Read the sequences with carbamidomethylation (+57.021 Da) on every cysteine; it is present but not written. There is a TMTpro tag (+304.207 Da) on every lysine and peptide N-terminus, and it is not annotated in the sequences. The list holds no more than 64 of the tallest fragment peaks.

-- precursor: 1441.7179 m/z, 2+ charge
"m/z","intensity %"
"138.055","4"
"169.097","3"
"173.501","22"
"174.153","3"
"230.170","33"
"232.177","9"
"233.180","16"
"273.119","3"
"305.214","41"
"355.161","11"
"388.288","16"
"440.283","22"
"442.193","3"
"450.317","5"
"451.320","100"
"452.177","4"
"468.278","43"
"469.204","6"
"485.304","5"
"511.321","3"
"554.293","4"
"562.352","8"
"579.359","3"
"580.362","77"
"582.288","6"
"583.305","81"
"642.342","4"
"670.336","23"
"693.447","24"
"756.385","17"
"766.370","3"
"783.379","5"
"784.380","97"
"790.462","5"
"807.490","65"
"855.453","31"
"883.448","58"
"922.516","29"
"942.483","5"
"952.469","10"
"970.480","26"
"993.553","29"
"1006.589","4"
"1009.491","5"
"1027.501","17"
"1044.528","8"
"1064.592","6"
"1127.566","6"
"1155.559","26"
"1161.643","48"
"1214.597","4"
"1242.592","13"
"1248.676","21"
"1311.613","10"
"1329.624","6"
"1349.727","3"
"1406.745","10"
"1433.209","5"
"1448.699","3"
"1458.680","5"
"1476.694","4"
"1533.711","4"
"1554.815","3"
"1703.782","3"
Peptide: YDSNVSGQSSFGTSPAADNIEK
Probability: 99%
Modifications: only the fixed ones; Calculated mass: 2881.4227 Da; Mass error: -0.5 ppm; Matched intensity: 87%; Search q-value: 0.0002; From protein: OCIA domain-containing protein 1 (Ociad1, Q5XIG4); Location: 134-155; Organism: Rattus norvegicus; Observed mass: 2881.421 Da
Peak assignments: 169.10 [int(PA)]; 273.12 [int(SGQ)]; 305.21 [whole tag]; 355.16 [int(PAAD)]; 440.28 [a1]; 451.32 [y1]; 468.28 [b1]; 469.20 [int(PAADN)]; 562.35 [y2-18]; 580.36 [y2]; 582.29 [int(PAADNI)]; 583.31 [b2]; 642.34 [a3]; 670.34 [b3]; 693.45 [y3]; 756.39 [a4]; 766.37 [b4-18]; 784.38 [b4]; 790.46 [y4-17]; 807.49 [y4]; 855.45 [a5]; 883.45 [b5]; 922.52 [y5]; 942.48 [a6]; 952.47 [b6-18]; 970.48 [b6]; 993.55 [y6]; 1009.49 [b7-18]; 1027.50 [b7]; 1064.59 [y7]; 1127.57 [a8]; 1155.56 [b8]; 1161.64 [y8]; 1214.60 [a9]; 1242.59 [b9]; 1248.68 [y9]; 1311.61 [b10-18]; 1329.62 [b10]; 1349.73 [y10]; 1406.75 [y11]; 1433.21 [precursor-17(2+)]; 1448.70 [a11]; 1458.68 [b11-18]; 1476.69 [b11]; 1533.71 [b12]; 1703.78 [b14-18]

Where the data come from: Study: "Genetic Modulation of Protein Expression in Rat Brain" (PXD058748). The sample was taken from Rattus norvegicus. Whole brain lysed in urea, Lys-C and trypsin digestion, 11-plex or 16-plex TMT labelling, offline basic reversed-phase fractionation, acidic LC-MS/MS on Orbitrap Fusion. Experimental condition: material: whole brain. Digestion of the proteins employed trypsin. Setup: Orbitrap Fusion, HCD.